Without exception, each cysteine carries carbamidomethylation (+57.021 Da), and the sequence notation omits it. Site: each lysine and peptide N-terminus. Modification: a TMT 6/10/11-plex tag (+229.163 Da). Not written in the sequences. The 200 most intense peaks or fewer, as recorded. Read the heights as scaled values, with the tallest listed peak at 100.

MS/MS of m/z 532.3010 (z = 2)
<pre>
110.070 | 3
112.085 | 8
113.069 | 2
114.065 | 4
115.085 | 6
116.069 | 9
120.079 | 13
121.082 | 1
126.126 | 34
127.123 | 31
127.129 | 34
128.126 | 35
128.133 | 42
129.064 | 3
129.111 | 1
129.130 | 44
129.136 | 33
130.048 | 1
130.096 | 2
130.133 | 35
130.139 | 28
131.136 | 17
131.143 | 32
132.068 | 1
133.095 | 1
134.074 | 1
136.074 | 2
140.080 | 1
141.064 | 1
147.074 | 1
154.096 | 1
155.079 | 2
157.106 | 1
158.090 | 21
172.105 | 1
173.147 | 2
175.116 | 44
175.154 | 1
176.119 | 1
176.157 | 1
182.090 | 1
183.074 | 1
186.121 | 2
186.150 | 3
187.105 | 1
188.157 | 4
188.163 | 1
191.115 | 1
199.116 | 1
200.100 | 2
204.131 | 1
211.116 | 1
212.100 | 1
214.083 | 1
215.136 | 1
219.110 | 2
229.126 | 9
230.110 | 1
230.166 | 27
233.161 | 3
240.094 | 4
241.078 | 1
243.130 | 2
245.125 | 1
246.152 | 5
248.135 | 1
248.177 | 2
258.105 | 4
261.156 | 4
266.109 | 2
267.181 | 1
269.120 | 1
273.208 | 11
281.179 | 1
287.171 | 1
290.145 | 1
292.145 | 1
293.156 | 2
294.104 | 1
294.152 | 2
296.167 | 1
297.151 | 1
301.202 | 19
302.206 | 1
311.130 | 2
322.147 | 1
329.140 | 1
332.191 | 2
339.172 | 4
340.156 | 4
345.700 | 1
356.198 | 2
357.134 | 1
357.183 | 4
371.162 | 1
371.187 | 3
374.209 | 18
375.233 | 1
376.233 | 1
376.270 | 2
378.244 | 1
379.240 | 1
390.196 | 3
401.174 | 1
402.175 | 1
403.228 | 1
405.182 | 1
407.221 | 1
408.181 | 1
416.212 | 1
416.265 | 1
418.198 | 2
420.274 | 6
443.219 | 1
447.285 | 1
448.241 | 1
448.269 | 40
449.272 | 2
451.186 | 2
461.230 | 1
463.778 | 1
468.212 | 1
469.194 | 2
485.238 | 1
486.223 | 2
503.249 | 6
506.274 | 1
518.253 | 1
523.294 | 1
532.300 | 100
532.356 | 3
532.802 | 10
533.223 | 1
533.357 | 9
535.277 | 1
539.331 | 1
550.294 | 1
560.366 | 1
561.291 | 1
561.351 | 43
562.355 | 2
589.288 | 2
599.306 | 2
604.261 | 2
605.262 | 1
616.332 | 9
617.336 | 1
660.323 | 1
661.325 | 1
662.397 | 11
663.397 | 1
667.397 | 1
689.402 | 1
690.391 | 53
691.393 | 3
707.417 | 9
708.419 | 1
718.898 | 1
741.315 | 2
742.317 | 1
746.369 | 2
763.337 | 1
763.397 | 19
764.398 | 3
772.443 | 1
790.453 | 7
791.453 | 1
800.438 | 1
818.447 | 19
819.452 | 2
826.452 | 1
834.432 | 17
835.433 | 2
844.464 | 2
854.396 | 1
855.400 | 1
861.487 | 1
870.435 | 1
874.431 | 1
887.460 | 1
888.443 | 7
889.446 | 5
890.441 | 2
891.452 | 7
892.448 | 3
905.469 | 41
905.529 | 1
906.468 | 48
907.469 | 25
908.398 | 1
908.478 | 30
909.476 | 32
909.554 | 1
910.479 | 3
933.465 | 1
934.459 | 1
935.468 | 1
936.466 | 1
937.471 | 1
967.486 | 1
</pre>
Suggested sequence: AFLEQAR (confidence 0.99)
Modified residues: only the fixed ones
Formula: C45[13C]4H79N12[15N]O13
Mass error: -14.1 ppm
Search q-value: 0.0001
Source protein: Long-chain fatty acid transport protein 2 (Slc27a2, O35488)
Order taken from the database: none
Fragment ions: y1 +R = 175.116; y2 +A = 246.152; y3 +Q = 374.209; y4 +E = 503.249; y5 +L = 616.332; y6 +F = 763.397; b1 +A = 301.202; b2 +F = 448.269; b3 +L = 561.351; b4 +E = 690.391; b5 +Q = 818.447; y1-H2O = 157.106; y1-NH3 = 158.090; y2-NH3 = 229.126; y3-H2O = 356.198; y3-NH3 = 357.183; y4-H2O = 485.238; y4-NH3 = 486.223; y5-NH3 = 599.306; y6-NH3 = 746.369; b5-H2O = 800.438; a1 = 273.208; a2 = 420.274; a4 = 662.397; a5 = 790.453; precursor-H2O++ = 523.294; precursor++ = 532.300; QA-CO internal = 172.105; QA internal = 200.100; LE-CO internal = 215.136; EQ-CO internal = 230.110; FL-CO internal = 233.161; EQ-H2O internal = 240.094; LE internal = 243.130; EQ internal = 258.105; FL internal = 261.156; EQA-H2O internal = 311.130; EQA internal = 329.140; LEQ internal = 371.187; FLE internal = 390.196; FLEQ internal = 518.253; Imm-R-NH3 = 112.085; Imm-F = 120.079; Imm-R = 129.111; intact tag = 230.166; tag reporter = 126.126; tag reporter = 127.123; tag reporter = 127.129; tag reporter = 128.126; tag reporter = 128.133; tag reporter = 129.130; tag reporter = 129.136; tag reporter = 130.133; tag reporter = 130.139; tag reporter = 131.136; tag reporter = 131.143; Imm-F iso1 = 121.082; y1 iso1 = 176.119; b1 iso1 = 302.206; b2 iso1 = 449.272; precursor++ iso1 = 532.802; b3 iso1 = 562.355; y5 iso1 = 617.336; a4 iso1 = 663.397; b4 iso1 = 691.393; y6 iso1 = 764.398; a5 iso1 = 791.453; b5 iso1 = 819.452

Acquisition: This sample is of Mus musculus origin. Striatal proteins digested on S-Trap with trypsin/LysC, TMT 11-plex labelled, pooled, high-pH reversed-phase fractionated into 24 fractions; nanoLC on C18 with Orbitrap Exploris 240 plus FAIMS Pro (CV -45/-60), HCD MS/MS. Recorded for this sample: run type: fraction series; material: striatum; mixed conditions: vehicle + L-dopa and sitagliptin + L-dopa; fraction: fraction 01. The protein sample was treated with trypsin for digestion. Fragmentation was carried out by HCD, with Orbitrap Exploris 240 as the instrument.